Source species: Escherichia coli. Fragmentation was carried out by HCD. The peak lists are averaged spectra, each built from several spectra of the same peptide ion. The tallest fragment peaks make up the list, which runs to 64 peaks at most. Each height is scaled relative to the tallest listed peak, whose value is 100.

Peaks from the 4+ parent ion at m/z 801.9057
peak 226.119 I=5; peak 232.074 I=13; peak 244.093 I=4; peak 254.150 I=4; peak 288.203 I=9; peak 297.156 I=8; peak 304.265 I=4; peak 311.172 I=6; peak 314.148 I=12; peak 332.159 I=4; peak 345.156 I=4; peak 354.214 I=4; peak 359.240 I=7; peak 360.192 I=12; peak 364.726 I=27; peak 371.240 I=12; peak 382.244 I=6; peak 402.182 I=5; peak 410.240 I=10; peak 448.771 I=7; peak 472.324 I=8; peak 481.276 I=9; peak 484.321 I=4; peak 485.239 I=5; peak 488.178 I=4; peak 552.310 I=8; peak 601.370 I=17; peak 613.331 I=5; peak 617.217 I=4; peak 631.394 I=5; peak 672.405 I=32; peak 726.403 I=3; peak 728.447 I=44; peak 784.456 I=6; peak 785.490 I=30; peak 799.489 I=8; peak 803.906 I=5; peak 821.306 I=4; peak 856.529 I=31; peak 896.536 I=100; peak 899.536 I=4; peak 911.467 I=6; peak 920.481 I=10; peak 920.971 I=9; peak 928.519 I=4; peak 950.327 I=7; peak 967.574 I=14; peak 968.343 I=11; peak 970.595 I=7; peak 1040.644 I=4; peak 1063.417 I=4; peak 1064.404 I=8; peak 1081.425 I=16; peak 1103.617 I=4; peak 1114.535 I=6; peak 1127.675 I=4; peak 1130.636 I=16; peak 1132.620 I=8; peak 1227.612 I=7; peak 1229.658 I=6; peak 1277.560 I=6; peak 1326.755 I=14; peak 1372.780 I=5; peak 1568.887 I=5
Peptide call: MSQPITRENFDEWMIPVYAPAPFIPVR
Conf.: high, 90%
PTMs: none; Molecular formula: C149H222N36O39S2; Explained intensity: 40%; Protein: Succinylornithine transaminase (astC, P77581); Protein positions: 1-27; Organism: Escherichia coli
Fragment assignments:
int. YAP	332.159
y3-NH3	354.214
int. PVY	360.192
y6^2	364.726
y3	371.240
y8^2	448.771
y4	484.321
y5	631.394
y6	728.447
y7	799.489
y8	896.536
y9	967.574
y10	1130.636
y12	1326.755